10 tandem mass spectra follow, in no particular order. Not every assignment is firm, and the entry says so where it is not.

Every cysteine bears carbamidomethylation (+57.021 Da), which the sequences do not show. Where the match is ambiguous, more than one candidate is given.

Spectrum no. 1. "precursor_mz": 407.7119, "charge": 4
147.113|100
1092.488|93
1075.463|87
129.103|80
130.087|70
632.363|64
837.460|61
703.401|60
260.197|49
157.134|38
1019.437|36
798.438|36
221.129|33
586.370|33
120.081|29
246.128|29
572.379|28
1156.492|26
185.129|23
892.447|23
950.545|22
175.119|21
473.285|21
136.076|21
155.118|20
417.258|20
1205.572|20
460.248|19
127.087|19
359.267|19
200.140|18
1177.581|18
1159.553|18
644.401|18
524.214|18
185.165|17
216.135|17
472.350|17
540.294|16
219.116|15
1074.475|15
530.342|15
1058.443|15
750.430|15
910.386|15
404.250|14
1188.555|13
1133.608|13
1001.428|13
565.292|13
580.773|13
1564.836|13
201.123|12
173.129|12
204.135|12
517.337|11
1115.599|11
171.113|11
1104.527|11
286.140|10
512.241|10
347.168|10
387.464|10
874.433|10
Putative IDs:
#1 M(+15.99)VTFHTNHGDIVIK, probability 90%
Fragment assignments:
| m/z | ion |
|---|---|
| 147.113 | y1 |
| 260.197 | y2 |
| 359.267 | y3 |
| 472.350 | y4 |
| 644.401 | y6 |
| 1133.608 | y10 |
| 1156.492 | b10 |
| 129.103 | y1-H2O |
| 130.087 | y1-NH3 |
| 1115.599 | y10-H2O |
| 1092.488 | b10-CH4SO |
| 1205.572 | b11-CH4SO |
| 219.116 | a2 |
| 286.140 | int(GDI) |
| 120.081 | imm. F |

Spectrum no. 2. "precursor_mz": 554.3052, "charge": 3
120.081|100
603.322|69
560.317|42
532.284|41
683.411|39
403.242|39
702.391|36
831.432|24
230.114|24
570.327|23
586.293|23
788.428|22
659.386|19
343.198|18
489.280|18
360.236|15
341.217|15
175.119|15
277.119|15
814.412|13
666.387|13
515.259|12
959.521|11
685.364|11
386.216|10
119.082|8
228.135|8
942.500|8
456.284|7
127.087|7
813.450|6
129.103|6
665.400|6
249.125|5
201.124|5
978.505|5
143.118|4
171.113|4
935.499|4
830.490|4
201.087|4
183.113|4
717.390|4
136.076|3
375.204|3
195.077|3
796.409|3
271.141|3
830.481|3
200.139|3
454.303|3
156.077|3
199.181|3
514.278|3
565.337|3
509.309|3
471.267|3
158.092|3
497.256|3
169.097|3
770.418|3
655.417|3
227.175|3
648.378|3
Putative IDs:
#1 NIILSDAGHGLIYFK, probability 90%
Fragment assignments:
| m/z | ion |
|---|---|
| 570.327 | y4 |
| 683.411 | y5 |
| 717.390 | y13²⁺ |
| 228.135 | b2 |
| 341.217 | b3 |
| 454.303 | b4 |
| 978.505 | b10 |
| 129.103 | y1-H2O |
| 666.387 | y5-NH3 |
| 200.139 | a2 |
| 120.081 | imm. F |
| 136.076 | imm. Y |

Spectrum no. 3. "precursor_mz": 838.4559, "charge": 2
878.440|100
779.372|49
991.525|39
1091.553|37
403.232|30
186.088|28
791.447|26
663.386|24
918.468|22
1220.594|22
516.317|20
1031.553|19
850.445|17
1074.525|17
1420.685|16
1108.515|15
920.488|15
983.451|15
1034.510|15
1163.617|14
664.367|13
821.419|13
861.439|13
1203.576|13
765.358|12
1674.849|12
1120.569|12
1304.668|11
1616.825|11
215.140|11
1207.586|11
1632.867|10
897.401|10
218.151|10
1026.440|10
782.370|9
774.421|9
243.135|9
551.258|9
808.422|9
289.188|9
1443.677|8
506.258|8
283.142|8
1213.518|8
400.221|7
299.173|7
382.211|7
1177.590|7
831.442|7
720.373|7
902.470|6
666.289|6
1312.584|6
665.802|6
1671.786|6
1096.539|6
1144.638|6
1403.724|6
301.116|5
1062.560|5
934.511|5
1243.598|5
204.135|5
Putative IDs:
#1 EVAVGKTLVSSAMIDR, probability 90%
Fragment assignments:
| m/z | ion |
|---|---|
| 403.232 | y3 |
| 779.372 | y7 |
| 878.440 | y8 |
| 991.525 | y9 |

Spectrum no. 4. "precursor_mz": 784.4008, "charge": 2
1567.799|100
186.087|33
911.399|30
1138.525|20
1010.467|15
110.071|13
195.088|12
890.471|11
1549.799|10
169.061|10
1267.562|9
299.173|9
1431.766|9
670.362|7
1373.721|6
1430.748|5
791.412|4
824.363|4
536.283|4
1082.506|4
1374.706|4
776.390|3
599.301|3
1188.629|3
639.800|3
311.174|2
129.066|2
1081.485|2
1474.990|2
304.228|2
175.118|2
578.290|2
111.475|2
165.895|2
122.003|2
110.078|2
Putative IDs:
#1 HGGQGGAIVNVSSAASR, probability 90%
Fragment assignments:
| m/z | ion |
|---|---|
| 175.118 | y1 |
| 578.290 | y6 |
| 791.412 | y8 |
| 890.471 | y9 |
| 1188.629 | y13 |
| 1373.721 | y15 |
| 1430.748 | y16 |
| 195.088 | b2 |
| 1567.799 | prec |
| 110.071 | imm. H |

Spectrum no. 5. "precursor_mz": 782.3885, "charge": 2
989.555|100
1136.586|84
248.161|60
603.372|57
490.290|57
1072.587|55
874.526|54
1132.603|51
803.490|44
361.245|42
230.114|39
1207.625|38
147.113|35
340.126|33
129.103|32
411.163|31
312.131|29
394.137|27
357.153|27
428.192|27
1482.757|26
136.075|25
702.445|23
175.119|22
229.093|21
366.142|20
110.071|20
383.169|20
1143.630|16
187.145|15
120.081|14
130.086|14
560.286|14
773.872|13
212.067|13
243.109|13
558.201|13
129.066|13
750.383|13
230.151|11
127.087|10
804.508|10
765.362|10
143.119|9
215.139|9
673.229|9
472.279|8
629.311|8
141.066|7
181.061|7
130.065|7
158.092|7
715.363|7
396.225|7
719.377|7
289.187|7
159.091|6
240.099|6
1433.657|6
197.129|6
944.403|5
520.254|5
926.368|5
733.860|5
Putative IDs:
#1 AGNNAM(+15.99)DATVLEITK, probability 99%
Fragment assignments:
| m/z | ion |
|---|---|
| 147.113 | y1 |
| 248.161 | y2 |
| 361.245 | y3 |
| 490.290 | y4 |
| 603.372 | y5 |
| 702.445 | y6 |
| 803.490 | y7 |
| 874.526 | y8 |
| 989.555 | y9 |
| 1136.586 | y10 |
| 1207.625 | y11 |
| 129.066 | b2 |
| 243.109 | b3 |
| 357.153 | b4 |
| 428.192 | b5 |
| 129.103 | y1-H2O |
| 130.086 | y1-NH3 |
| 230.151 | y2-H2O |
| 472.279 | y4-H2O |
| 1072.587 | y10-CH4SO |
| 560.286 | y10-NH3²⁺ |
| 1143.630 | y11-CH4SO |
| 340.126 | b4-NH3 |
| 411.163 | b5-NH3 |
| 558.201 | b6-NH3 |
| 673.229 | b7-NH3 |
| 773.872 | prec-NH3²⁺ |
| 187.145 | int(IT-CO) |
| 197.129 | int(IT-H2O) |
| 215.139 | int(IT) |
| 229.093 | int(NN) |

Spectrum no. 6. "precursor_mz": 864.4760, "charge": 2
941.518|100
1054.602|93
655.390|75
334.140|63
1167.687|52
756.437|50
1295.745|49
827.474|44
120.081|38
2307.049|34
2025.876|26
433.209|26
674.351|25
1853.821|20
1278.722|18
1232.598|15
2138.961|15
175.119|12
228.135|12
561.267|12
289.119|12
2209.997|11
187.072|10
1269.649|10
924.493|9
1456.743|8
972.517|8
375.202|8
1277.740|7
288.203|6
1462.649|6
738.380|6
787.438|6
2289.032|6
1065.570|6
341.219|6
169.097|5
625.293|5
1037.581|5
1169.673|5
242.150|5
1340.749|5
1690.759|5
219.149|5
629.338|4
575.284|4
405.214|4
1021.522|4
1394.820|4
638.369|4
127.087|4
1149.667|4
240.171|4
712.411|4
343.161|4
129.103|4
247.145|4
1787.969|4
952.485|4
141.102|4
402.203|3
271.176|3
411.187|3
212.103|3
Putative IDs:
#1 DAFVQLLNATPNGVIR, probability 99%
Fragment assignments:
| m/z | ion |
|---|---|
| 175.119 | y1 |
| 288.203 | y2 |
| 655.390 | y6 |
| 756.437 | y7 |
| 827.474 | y8 |
| 941.518 | y9 |
| 1054.602 | y10 |
| 1167.687 | y11 |
| 1295.745 | y12 |
| 1394.820 | y13 |
| 187.072 | b2 |
| 334.140 | b3 |
| 433.209 | b4 |
| 561.267 | b5 |
| 674.351 | b6 |
| 787.438 | b7 |
| 972.517 | b9 |
| 271.176 | y2-NH3 |
| 638.369 | y6-NH3 |
| 924.493 | y9-NH3 |
| 1037.581 | y10-NH3 |
| 1149.667 | y11-H2O |
| 1277.740 | y12-H2O |
| 1278.722 | y12-NH3 |
| 405.214 | a4 |
| 212.103 | int(PN) |
| 219.149 | int(FV-CO) |
| 228.135 | int(VQ) |
| 242.150 | int(QL) |
| 247.145 | int(FV) |
| 341.219 | int(VQL) |
| 375.202 | int(FVQ) |
| 120.081 | imm. F |

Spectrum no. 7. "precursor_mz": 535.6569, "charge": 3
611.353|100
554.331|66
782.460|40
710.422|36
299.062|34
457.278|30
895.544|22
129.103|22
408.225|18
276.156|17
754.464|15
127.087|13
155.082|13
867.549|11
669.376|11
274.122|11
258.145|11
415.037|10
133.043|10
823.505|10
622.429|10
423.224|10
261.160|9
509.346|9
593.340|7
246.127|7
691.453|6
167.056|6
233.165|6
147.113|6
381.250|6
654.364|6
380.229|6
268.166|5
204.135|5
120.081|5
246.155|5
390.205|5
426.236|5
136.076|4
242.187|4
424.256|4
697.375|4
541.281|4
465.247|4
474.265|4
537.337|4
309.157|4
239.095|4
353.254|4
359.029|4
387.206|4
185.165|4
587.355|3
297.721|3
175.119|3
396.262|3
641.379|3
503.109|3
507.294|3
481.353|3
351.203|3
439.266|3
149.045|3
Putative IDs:
#1 IKGPILCLVGPPGVGK, probability 50%
#2 LKGPILCLVGPPGVGK, probability 50%
The sequence fits with Ile and with Leu.
Fragment assignments, assuming the first:
| m/z | ion |
|---|---|
| 147.113 | y1 |
| 204.135 | y2 |
| 457.278 | y5 |
| 554.331 | y6 |
| 611.353 | y7 |
| 710.422 | y8 |
| 823.505 | y9 |
| 242.187 | b2 |
| 396.262 | b4 |
| 509.346 | b5 |
| 622.429 | b6 |
| 782.460 | b7 |
| 895.544 | b8 |
| 129.103 | y1-H2O |
| 439.266 | b8-H2O²⁺ |
| 481.353 | a5 |
| 754.464 | a7 |
| 867.549 | a8 |
| 127.087 | int(GP-CO) |
| 155.082 | int(GP) |
| 246.127 | int(LC-CO) |
| 268.166 | int(GPI) |
| 274.122 | int(LC) |
| 309.157 | int(GPPG) |
| 351.203 | int(VGPP) |
| 381.250 | int(GPIL) |
| 387.206 | int(ILC) |
| 408.225 | int(PPGVG) |
| 133.043 | imm. C(cam) |

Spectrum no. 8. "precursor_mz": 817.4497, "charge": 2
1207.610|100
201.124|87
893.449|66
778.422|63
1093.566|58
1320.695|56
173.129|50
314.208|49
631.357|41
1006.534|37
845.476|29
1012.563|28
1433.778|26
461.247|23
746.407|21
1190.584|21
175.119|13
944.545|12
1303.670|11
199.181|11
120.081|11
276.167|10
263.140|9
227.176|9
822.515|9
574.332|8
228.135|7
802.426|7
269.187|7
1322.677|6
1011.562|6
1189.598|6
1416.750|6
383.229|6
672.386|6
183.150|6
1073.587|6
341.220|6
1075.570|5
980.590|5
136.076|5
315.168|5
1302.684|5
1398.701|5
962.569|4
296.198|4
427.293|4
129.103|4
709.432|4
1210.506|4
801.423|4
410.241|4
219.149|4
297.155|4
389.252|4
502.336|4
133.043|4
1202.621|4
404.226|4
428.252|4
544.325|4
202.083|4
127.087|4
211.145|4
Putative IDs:
#1 TVILNSLDFGLGQTR, probability 99%
Fragment assignments:
| m/z | ion |
|---|---|
| 175.119 | y1 |
| 276.167 | y2 |
| 404.226 | y3 |
| 461.247 | y4 |
| 574.332 | y5 |
| 631.357 | y6 |
| 778.422 | y7 |
| 893.449 | y8 |
| 1006.534 | y9 |
| 1093.566 | y10 |
| 1207.610 | y11 |
| 1320.695 | y12 |
| 1433.778 | y13 |
| 201.124 | b2 |
| 314.208 | b3 |
| 427.293 | b4 |
| 1189.598 | y11-H2O |
| 1190.584 | y11-NH3 |
| 1302.684 | y12-H2O |
| 1303.670 | y12-NH3 |
| 1416.750 | y13-NH3 |
| 296.198 | b3-H2O |
| 173.129 | a2 |
| 199.181 | int(IL-CO) |
| 202.083 | int(NS) |
| 227.176 | int(IL) |
| 228.135 | int(LN) |
| 297.155 | int(LNS-H2O) |
| 315.168 | int(LNS) |
| 341.220 | int(ILN) |
| 428.252 | int(ILNS) |
| 120.081 | imm. F |

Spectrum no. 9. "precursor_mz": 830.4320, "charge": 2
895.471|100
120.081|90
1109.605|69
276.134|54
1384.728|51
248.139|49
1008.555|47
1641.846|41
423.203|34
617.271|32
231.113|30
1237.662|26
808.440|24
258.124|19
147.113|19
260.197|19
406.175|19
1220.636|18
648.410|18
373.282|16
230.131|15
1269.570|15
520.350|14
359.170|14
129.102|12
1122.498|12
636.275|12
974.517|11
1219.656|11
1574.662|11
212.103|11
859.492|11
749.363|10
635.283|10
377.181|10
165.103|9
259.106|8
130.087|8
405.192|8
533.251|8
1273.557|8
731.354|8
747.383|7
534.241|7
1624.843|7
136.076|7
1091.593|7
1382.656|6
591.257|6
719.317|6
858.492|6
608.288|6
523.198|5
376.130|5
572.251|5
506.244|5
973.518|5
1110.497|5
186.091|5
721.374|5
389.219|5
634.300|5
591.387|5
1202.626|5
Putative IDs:
#1 QFFQTISCGAFLLK, probability 99%
Fragment assignments:
| m/z | ion |
|---|---|
| 147.113 | y1 |
| 260.197 | y2 |
| 373.282 | y3 |
| 520.350 | y4 |
| 591.387 | y5 |
| 648.410 | y6 |
| 808.440 | y7 |
| 895.471 | y8 |
| 1008.555 | y9 |
| 1109.605 | y10 |
| 1237.662 | y11 |
| 1384.728 | y12 |
| 276.134 | b2 |
| 423.203 | b3 |
| 129.102 | y1-H2O |
| 130.087 | y1-NH3 |
| 1091.593 | y10-H2O |
| 1219.656 | y11-H2O |
| 1220.636 | y11-NH3 |
| 258.124 | b2-H2O |
| 259.106 | b2-NH3 |
| 405.192 | b3-H2O |
| 406.175 | b3-NH3 |
| 533.251 | b4-H2O |
| 534.241 | b4-NH3 |
| 634.300 | b5-H2O |
| 635.283 | b5-NH3 |
| 747.383 | b6-H2O |
| 1122.498 | b10-H2O |
| 1269.570 | b11-H2O |
| 1382.656 | b12-H2O |
| 248.139 | a2 |
| 359.170 | int(FQT-H2O) |
| 376.130 | int(SCGA) |
| 377.181 | int(FQT) |
| 389.219 | int(GAFL) |
| 120.081 | imm. F |

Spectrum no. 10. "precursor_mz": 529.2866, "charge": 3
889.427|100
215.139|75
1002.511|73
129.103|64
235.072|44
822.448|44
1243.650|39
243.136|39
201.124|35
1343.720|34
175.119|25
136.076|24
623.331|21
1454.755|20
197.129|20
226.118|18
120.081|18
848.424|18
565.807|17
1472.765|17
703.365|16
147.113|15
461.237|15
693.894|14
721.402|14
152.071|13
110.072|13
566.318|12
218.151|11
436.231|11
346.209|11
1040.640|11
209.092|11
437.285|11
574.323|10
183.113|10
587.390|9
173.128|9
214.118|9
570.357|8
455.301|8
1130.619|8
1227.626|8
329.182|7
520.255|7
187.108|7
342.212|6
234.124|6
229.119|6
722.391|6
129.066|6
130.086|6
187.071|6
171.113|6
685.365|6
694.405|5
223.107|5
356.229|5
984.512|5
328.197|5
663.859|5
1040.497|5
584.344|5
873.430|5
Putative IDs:
#1 LEVNKLGEELDQAK, probability 99%
Fragment assignments:
| m/z | ion |
|---|---|
| 147.113 | y1 |
| 218.151 | y2 |
| 346.209 | y3 |
| 461.237 | y4 |
| 574.323 | y5 |
| 703.365 | y6 |
| 889.427 | y8 |
| 1002.511 | y9 |
| 1130.619 | y10 |
| 565.807 | y10²⁺ |
| 1343.720 | y12 |
| 1472.765 | y13 |
| 243.136 | b2 |
| 584.344 | b5 |
| 129.103 | y1-H2O |
| 130.086 | y1-NH3 |
| 201.124 | y2-NH3 |
| 328.197 | y3-H2O |
| 329.182 | y3-NH3 |
| 984.512 | y9-H2O |
| 1227.626 | y11-NH3 |
| 663.859 | y12-NH3²⁺ |
| 1454.755 | y13-H2O |
| 215.139 | a2 |
| 171.113 | int(LG) |
| 187.071 | int(GE) |
| 214.118 | int(VN) |
| 229.119 | int(EV) |
| 342.212 | int(VNK) |
| 356.229 | int(NKL) |
| 455.301 | int(VNKL) |

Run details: Biological source: Enterobacter cloacae. Cells treated overnight with probe plus NV716 were bead-lysed, clicked to desthiobiotin-PEG3-azide and enriched on streptavidin. Proteins ran briefly into a NuPAGE gel and were trypsin digested. LC-MS/MS ran on a Q Exactive Plus with HCD, label-free quantification. Peptides were produced with trypsin as the protease. Spectra were acquired on Q Exactive Plus. Where isotope peaks gave a fragment's charge, it was converted to its singly charged m/z.